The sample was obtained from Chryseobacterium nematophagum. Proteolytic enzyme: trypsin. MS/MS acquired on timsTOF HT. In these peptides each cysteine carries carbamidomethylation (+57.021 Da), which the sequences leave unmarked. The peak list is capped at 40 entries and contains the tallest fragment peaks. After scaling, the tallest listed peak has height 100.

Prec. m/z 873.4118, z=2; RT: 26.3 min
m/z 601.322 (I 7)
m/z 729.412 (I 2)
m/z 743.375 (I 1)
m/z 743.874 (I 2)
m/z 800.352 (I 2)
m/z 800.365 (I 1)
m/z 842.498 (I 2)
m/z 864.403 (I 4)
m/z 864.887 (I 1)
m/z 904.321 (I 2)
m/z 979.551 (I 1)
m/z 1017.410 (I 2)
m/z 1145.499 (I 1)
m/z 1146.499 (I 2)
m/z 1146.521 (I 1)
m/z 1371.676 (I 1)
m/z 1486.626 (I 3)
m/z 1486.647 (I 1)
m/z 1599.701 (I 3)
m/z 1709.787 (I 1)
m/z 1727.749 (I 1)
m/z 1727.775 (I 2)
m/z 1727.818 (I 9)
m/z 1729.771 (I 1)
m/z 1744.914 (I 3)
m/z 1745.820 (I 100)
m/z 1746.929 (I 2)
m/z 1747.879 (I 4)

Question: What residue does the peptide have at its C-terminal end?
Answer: Residue: lysine (K).

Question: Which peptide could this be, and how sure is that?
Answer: {"MENNDYHLKPEDIK": "very high"}

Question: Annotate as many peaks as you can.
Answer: 601.322 = y5, 729.412 = y6, 743.375 = y12²⁺, 743.874 = y12²⁺+i, 800.365 = b13²⁺, 842.498 = y7, 864.403 = precursor-H2O²⁺, 864.887 = precursor-NH3²⁺, 904.321 = b7, 979.551 = y8, 1017.410 = b8, 1145.499 = b9, 1371.676 = y11, 1486.626 = b12, 1599.701 = b13, 1745.820 = precursor

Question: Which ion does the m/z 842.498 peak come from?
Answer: The annotation at m/z 842.498 is y7, which stands for the last 7 residues (LKPEDIK), charge 1+.